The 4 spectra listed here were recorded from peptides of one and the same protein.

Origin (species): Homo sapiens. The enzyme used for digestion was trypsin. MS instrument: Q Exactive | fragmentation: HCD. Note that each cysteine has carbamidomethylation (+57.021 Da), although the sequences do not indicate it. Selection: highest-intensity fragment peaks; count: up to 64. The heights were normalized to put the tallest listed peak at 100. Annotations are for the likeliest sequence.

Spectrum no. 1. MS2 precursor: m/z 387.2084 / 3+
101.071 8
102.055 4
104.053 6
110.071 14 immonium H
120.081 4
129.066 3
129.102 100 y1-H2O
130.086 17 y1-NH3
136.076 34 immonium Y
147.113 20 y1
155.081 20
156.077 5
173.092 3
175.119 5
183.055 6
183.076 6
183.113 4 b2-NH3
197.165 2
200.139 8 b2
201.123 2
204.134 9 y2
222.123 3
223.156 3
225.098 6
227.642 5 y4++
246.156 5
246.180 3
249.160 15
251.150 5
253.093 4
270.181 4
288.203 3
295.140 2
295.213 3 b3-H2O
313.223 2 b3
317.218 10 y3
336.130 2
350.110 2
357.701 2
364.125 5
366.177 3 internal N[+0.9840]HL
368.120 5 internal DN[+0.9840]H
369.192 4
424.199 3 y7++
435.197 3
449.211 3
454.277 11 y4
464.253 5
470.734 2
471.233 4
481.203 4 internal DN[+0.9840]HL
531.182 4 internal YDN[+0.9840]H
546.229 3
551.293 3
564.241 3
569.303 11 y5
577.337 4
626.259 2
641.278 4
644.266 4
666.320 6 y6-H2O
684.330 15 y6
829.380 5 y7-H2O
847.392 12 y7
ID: AKLYDN[+0.9840]HLGK
Assignment confidence: confident, 99%

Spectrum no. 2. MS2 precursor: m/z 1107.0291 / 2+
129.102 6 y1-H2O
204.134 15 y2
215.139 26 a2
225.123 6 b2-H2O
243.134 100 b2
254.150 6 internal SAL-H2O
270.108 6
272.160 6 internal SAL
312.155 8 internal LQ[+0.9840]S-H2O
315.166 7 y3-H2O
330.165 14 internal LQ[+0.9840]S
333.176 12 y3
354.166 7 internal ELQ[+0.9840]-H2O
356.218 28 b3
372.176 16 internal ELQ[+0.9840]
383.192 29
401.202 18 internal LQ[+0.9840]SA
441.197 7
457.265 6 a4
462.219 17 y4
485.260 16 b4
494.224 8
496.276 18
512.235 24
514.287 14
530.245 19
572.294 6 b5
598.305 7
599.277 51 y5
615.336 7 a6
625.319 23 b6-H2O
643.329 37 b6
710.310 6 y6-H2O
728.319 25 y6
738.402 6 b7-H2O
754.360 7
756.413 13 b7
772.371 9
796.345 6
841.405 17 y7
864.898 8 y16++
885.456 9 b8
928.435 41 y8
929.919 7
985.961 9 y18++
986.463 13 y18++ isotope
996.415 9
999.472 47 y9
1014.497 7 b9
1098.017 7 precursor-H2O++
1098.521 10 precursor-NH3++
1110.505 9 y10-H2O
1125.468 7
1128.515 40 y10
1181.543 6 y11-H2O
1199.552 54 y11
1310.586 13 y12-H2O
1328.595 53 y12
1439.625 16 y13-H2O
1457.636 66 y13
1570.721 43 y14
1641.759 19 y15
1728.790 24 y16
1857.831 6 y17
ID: LELQ[+0.9840]SALEEAEASLEHEEGK
Assignment confidence: confident, 99%

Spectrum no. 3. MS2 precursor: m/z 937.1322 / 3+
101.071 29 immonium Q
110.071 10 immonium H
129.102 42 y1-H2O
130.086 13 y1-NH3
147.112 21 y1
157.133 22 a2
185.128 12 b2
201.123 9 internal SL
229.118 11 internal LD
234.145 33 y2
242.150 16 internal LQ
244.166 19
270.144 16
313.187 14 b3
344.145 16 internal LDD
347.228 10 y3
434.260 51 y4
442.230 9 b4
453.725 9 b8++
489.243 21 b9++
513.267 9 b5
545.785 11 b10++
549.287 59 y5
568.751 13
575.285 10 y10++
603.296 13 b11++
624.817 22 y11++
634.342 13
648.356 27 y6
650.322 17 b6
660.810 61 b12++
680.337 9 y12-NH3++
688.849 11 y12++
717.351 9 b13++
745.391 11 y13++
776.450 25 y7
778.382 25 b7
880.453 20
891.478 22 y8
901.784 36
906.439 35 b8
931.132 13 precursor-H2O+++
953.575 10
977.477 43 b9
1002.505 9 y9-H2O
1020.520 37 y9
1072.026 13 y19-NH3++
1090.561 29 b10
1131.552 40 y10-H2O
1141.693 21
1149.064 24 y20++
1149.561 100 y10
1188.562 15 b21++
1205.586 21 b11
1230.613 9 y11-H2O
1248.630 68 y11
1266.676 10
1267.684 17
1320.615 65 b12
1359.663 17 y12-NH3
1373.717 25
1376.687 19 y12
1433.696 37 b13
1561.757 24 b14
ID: ALQEAHQQALDDLQVEEDKVN[+0.9840]SLSK
Assignment confidence: confident, 99%

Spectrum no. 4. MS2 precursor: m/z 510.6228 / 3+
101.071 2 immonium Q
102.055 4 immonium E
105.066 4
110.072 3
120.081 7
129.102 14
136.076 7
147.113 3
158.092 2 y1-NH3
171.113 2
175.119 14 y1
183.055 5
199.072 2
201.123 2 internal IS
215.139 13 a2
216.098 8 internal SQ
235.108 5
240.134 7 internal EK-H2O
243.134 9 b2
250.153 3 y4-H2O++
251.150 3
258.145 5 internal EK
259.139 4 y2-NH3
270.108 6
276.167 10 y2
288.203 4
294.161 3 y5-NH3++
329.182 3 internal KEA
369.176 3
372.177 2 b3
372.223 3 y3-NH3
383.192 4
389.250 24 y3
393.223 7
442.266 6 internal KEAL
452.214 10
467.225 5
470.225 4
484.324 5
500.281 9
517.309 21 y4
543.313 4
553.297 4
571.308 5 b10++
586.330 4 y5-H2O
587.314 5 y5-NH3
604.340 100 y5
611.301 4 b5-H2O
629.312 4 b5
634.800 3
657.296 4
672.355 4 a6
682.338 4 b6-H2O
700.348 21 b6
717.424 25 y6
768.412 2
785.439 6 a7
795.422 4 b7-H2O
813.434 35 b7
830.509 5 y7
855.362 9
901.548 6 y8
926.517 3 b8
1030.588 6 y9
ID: LEEKEALISQLTR
Assignment confidence: confident, 99%

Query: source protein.
Myosin-6 (MYH6, P13533).